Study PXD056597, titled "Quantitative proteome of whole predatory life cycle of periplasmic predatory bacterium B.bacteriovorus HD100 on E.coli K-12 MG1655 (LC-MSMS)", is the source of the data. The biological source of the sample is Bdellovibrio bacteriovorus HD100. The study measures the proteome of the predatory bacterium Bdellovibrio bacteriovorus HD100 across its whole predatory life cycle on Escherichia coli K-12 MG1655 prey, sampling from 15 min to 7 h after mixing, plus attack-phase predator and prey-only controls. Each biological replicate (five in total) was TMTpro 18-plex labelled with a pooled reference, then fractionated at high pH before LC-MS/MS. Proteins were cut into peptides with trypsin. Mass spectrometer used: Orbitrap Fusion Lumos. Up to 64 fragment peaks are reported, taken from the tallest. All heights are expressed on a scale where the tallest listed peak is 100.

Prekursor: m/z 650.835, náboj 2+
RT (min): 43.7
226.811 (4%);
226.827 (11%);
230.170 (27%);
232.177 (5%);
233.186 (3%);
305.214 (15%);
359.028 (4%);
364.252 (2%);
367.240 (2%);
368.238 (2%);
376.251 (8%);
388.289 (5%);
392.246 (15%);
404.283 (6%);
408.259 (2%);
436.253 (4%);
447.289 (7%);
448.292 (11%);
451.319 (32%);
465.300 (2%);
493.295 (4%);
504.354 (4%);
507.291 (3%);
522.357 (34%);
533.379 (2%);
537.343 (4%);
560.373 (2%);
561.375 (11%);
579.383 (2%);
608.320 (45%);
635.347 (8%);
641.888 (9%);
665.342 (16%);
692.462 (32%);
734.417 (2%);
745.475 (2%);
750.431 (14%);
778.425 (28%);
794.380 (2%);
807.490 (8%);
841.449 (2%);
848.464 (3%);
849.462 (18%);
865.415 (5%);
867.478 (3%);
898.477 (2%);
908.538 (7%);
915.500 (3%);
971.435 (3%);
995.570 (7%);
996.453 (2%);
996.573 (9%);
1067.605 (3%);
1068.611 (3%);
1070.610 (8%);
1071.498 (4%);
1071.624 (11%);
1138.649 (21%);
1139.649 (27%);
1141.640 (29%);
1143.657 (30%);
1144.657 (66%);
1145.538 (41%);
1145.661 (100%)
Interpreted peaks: 794.380 is y6 | 865.415 is y7 +A | 436.253 is b1 +[TMTpro]-M | 507.291 is b2 +A | 635.347 is b3 +Q | 734.417 is b4 +V | 848.464 is b5 +N | 408.259 is a1 | 305.214 is whole tag
Proposed sequence: [TMTpro]-MAQVNYDR [90%]
Modified residues: a TMTpro tag on the N-terminus; Calculated monoisotopic mass: 1299.6566 Da; Cleavages seen: 5 of 7; Protein's organism: Bdellovibrio bacteriovorus; Observed mass: 1299.655 Da; Order not shown by the fragments: Y6-R8
Likely interfering peptide: [TMTpro]-STDGIAK[TMTpro] [z=2] - 451.319 is y1 | 493.295 is b2 | 522.357 is y2 | 608.320 is b3 | 665.342 is b4 | 692.462 is y4 | 778.425 is b5 | 807.490 is y5 | 849.462 is b6 | 908.538 is y6